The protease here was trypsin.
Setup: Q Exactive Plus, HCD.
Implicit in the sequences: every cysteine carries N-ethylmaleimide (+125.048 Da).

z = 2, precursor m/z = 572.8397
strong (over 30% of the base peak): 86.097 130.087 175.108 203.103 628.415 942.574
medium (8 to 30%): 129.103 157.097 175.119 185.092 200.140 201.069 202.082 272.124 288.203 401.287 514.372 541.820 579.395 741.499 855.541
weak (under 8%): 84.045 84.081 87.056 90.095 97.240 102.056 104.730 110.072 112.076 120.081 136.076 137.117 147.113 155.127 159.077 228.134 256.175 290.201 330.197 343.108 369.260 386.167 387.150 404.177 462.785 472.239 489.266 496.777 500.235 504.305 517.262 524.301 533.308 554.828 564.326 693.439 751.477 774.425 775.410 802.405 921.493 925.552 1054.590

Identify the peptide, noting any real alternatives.
TTSNINILIR
Confidence: very high

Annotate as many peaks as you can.
86.097 is immonium L/I | 87.056 is immonium N | 175.108 is a2 | 175.119 is y1 | 185.092 is b2-H2O | 200.140 is int(NI-CO) | 202.082 is int(SN) | 203.103 is b2 | 228.134 is int(NI) | 272.124 is b3-H2O | 288.203 is y2 | 386.167 is b4-H2O | 387.150 is b4-NH3 | 401.287 is y3 | 404.177 is b4 | 462.785 is y8-H2O++ | 489.266 is a5 | 500.235 is b5-NH3 | 514.372 is y4 | 517.262 is b5 | 564.326 is precursor-NH3++ | 628.415 is y5 | 741.499 is y6 | 855.541 is y7 | 925.552 is y8-NH3 | 942.574 is y8

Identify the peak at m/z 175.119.
Ion: y1. m/z: 175.119. Corresponds to the last residue (R), charge 1+.

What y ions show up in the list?
y1, y2, y3, y4, y5, y6, y7 and y8.

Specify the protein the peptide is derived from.
Apoptosis inhibitor 5 homolog (cass, Q9V431), residues 421 to 430.